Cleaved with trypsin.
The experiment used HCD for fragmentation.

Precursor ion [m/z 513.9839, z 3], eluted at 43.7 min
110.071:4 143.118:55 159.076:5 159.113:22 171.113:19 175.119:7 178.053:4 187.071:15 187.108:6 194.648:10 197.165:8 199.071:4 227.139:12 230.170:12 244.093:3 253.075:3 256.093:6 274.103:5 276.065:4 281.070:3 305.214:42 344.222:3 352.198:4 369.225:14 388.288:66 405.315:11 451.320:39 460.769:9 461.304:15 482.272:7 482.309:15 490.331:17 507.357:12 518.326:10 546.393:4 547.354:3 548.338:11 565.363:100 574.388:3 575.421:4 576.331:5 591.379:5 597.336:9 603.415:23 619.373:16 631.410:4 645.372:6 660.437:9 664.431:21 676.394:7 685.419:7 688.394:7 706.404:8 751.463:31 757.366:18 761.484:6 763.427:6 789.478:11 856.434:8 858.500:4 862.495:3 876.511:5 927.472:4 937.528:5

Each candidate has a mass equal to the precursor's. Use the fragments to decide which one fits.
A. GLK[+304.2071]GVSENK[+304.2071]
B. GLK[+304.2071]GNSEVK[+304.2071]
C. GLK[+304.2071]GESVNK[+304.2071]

C, that is, GLK[+304.2071]GESVNK[+304.2071]. Matched ions (b and y): 7 for A, 6 for B and 11 for C.

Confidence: confident, 99%
Annotated peaks:
565.363: y2
143.118: a2
305.214: tag ion
451.320: y1
751.463: y4
603.415: b3
159.113: int(SV-CO)
664.431: y3
171.113: b2
490.331: int(K[+304.2071]G)
619.373: int(K[+304.2071]GE)
187.071: int(GE)
548.338: y2-NH3
789.478: b5
660.437: b4
706.404: int(K[+304.2071]GES)
685.419: y7 2+
187.108: int(SV)
256.093: int(GES-H2O)
761.484: a5
274.103: int(GES)
937.528: y6
159.076: int(GE-CO)
876.511: b6
546.393: int(LK[+304.2071])
858.500: b6-H2O
575.421: a3
547.354: y2-H2O
862.495: y5-H2O